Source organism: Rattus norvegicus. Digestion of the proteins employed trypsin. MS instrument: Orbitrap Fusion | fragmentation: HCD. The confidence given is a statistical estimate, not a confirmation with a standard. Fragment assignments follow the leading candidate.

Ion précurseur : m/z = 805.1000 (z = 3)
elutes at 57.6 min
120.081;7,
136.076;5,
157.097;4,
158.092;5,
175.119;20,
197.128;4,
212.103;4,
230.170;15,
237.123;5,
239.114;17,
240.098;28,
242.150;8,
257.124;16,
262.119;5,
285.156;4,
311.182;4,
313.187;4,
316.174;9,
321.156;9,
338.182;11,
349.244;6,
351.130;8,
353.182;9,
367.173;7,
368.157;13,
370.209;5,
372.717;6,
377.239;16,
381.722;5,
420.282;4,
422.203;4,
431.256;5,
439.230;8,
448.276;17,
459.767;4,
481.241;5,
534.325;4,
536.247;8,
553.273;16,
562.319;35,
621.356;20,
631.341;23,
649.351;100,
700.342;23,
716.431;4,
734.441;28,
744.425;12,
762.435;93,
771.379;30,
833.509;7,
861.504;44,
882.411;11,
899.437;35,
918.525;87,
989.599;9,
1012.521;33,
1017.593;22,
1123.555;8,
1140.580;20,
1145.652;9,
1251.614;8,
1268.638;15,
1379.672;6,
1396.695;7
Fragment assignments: imm(F) at 120.08, imm(Y) at 136.08, int(VG) at 157.10, y1-NH3 at 158.09, y1 at 175.12, cleaved tag at 230.17, int(QL) at 242.15, int(QQ) at 257.12, int(FN) at 262.12, int(GVQ) at 285.16, int(LQA) at 313.19, y2-NH3 at 321.16, y2 at 338.18, a1 at 349.24, int(QQL) at 370.21, b1 at 377.24, a2 at 420.28, y3-NH3 at 422.20, y3 at 439.23, b2 at 448.28, a3 at 534.33, y4-NH3 at 536.25, y4 at 553.27, b3 at 562.32, a4 at 621.36, b4-H2O at 631.34, b4 at 649.35, y5 at 700.34, a5 at 734.44, b5-H2O at 744.43, b5 at 762.44, y6 at 771.38, a6 at 833.51, b6 at 861.50, y7-NH3 at 882.41, y7 at 899.44, b7 at 918.53, a8 at 989.60, y8 at 1012.52, b8 at 1017.59, y9-NH3 at 1123.56, y9 at 1140.58, b9 at 1145.65, y10-NH3 at 1251.61, y10 at 1268.64, y11-NH3 at 1379.67, y11 at 1396.70
Candidate: [TMT6plex]-FANSLVGVQQQLQAFNTYR 99%
PTMs: a TMT 6/10/11-plex tag on the N-terminus; Molecular formula: C106[13C]4H170N29[15N]O31; Mass error: +1.2 ppm; Bonds covered: 18 of 18; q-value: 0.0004; Source protein: Spectrin beta chain (Sptbn1, A6JQC5); Taxon: Rattus norvegicus; Measured neutral mass: 2412.278 Da; Stretches of unproven order: none